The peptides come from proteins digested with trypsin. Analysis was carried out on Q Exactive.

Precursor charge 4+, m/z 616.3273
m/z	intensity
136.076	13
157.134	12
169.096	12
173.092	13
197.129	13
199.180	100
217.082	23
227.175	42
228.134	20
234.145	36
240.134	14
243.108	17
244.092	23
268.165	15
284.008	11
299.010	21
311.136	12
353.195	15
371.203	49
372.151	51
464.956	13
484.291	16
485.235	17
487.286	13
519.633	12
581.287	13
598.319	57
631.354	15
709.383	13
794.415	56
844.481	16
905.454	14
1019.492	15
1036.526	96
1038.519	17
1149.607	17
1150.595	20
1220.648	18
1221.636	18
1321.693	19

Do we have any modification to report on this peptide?
No, there is none to report.

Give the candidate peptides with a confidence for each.
- LLNEQLTSELTAINQYFLHSK: 0.99

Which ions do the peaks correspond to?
{"a_2": 199.180, "y_8": 1036.526, "b_5": 598.319, "y_6": 794.415, "int(NEQ)": 372.151, "y_3": 371.203, "b_2": 227.175, "y_2": 234.145, "int(NE)": 244.092, "int(SE)": 217.082, "int(LN)": 228.134, "y_9 isotope": 1150.595, "y_11": 1321.693, "y_10": 1220.648, "y_10 isotope": 1221.636, "y_9": 1149.607, "int(LNEQ)": 485.235, "int(NQ)": 243.108, "y_4": 484.291, "y_5": 631.354, "y_3-H2O": 353.195, "y_8-NH3": 1019.492, "y_7-NH3": 905.454, "y_12-NH3 2+": 709.383, "b_5-NH3": 581.287, "imm(Y)": 136.076, "int(TA)": 173.092, "int(YF)": 311.136}

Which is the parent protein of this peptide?
Bacterioferritin BfrA (bfr, P9WPQ9), residues 10 to 30.